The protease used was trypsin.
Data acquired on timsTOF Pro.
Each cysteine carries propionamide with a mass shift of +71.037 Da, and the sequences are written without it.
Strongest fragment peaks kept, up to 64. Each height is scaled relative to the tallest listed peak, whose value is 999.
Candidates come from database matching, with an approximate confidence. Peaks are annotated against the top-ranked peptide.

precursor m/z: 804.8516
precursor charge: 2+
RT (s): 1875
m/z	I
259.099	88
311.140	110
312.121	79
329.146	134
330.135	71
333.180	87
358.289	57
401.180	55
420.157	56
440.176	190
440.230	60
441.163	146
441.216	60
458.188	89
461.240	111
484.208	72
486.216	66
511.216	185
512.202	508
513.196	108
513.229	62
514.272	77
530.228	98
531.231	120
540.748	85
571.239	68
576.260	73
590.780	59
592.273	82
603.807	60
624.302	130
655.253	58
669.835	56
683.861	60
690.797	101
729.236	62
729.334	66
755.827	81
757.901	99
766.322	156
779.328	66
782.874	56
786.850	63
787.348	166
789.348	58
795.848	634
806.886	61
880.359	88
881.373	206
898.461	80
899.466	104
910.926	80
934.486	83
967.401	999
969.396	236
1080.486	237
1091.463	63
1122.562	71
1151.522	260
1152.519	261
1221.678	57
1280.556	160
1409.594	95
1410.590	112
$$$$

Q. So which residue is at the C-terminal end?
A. Lysine, i.e. K.

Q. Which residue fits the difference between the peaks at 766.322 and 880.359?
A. Between the peaks lies a gap of 114.037, matching asparagine (N), for which the residue mass is 114.043.

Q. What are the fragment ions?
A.
* 311.140 = b3-H2O
* 312.121 = b3-NH3
* 329.146 = b3
* 333.180 = y3
* 440.176 = b4-H2O
* 441.163 = b4-NH3
* 458.188 = b4
* 461.240 = y4
* 484.208 = y8^2
* 511.216 = b5-H2O
* 512.202 = b5-NH3
* 540.748 = y9^2
* 576.260 = y10^2
* 592.273 = y5
* 624.302 = b6-H2O
* 729.334 = b7
* 766.322 = y6
* 795.848 = precursor-H2O^2
* 880.359 = y7
* 967.401 = y8
* 1080.486 = y9
* 1151.522 = y10
* 1152.519 = y10 M+1
* 1280.556 = y11
* 1409.594 = y12
* 1410.590 = y12 M+1

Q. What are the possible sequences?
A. QAEEALSNCMQADK
Confidence in the match: 0.99